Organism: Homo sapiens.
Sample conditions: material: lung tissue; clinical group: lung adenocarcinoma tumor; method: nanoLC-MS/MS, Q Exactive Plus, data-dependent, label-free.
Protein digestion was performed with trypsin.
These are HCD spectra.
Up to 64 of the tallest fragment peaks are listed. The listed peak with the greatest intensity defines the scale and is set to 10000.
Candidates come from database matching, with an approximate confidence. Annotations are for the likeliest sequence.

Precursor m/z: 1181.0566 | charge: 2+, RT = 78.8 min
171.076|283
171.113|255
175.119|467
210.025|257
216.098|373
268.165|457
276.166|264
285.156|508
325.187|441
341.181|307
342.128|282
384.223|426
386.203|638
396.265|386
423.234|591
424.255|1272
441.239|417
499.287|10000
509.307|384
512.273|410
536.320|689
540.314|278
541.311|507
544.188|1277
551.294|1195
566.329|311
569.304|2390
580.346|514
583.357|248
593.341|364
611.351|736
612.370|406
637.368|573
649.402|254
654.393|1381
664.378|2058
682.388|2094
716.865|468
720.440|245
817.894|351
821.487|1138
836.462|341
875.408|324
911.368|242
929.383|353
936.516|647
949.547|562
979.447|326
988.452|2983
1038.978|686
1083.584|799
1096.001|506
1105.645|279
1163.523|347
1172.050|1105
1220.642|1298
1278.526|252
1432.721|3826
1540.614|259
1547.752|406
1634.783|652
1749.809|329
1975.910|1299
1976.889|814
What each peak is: y12+ 1432.72, y17++ 988.45, y17+ 1975.91, y10+ 1220.64, int PEDSD 544.19, y7+ 821.49, precursor-H2O++ 1172.05, y9+ 1083.58, y4+ 536.32, y18++ 1038.98, y14+ 1634.78, y8+ 936.52, b4+ 386.20, y3+ 423.23, b3+ 285.16, y19++ 1096.00, y12++ 716.87, y1+ 175.12, y13+ 1547.75, int NT 216.10, b9+ 929.38, y14++ 817.89, y15+ 1749.81, y17-H2O++ 979.45, y15++ 875.41, int PED 342.13, y2+ 276.17, b14+ 1540.61, b2+ 171.11, y5+ 649.40, b12+ 1278.53, y6+ 720.44, b9-H2O+ 911.37
Peptide matches:
  GLNTPEDSDPDHFDTAILFTR (99%)
Monoisotopic mass: 2360.0921 Da
Intensity explained: 44%
Source protein: A disintegrin and metalloproteinase with thrombospondin motifs 4 (ADAMTS4, O75173)
Position in protein: 298-318
Species: Homo sapiens
Observed mass: 2360.099 Da
Residues whose order the peaks leave open: G1-L2, P5-E6, P10-D11